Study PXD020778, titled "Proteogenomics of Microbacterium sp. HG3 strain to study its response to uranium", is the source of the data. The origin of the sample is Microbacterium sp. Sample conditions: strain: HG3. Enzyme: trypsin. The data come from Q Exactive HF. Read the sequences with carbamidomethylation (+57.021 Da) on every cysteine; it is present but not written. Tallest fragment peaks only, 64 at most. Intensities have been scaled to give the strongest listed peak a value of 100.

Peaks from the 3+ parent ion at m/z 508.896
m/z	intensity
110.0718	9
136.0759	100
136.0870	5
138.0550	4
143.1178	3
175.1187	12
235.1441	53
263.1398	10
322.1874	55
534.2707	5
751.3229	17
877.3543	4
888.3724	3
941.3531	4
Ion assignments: immonium H 110.0718, immonium Y 136.0759, y1 175.1187, a2 235.1441, b2 263.1398, y2 322.1874, y4 534.2707, y6 751.3229, y7 888.3724
Match: YVVAM(ox)GHGCPDFR (very strong)
Elemental formula: C66H97N19O19S2; Matched intensity: 93%; Residues whose order the peaks leave open: Y1-V2, V3-G6, G8-C9, P10-D11